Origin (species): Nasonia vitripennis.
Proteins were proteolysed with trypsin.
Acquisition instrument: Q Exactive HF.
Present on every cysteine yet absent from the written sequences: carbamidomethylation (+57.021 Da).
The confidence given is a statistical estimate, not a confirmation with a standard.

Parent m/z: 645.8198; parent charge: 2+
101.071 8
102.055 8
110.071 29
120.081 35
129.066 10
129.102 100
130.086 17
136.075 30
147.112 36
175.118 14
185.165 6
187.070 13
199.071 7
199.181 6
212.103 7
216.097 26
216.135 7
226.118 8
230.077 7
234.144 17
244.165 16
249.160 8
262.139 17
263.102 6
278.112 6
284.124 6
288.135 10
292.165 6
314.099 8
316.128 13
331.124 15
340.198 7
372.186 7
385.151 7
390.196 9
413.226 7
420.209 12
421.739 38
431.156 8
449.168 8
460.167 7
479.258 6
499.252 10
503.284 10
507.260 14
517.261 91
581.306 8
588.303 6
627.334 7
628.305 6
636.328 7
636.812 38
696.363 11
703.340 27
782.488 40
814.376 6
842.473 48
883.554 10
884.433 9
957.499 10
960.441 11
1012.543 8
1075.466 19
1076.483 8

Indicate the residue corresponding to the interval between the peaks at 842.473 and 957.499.
The spacing comes out at 115.026. That corresponds to aspartate (D), residue mass 115.027.

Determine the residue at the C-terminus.
Lysine, i.e. K.

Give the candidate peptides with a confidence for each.
EGFDPNKIQDK
Certainty: confident

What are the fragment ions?
  101.07 Imm-Q
  102.06 a1
  120.08 Imm-F
  129.10 y1-18
  130.09 y1-17
  147.11 y1
  187.07 b2
  262.14 y2
  316.13 b3-18
  340.20 int(PNK)
  372.19 y3-18
  390.20 y3
  413.23 y7-17^2
  421.74 y7^2
  431.16 b4-18
  449.17 b4
  479.26 y8^2
  503.28 y4
  581.31 y10^2
  636.81 precursor-18^2
  696.36 int(PNKIQD)
  842.47 y7
  957.50 y8
Further peaks fit a co-eluting peptide: TNDEQWPGESK [z=2] - b2 216.10, y2 234.14, b3 331.12, y4 420.21, b4 460.17, y5 517.26, y6 703.34, y8 960.44, y9 1075.47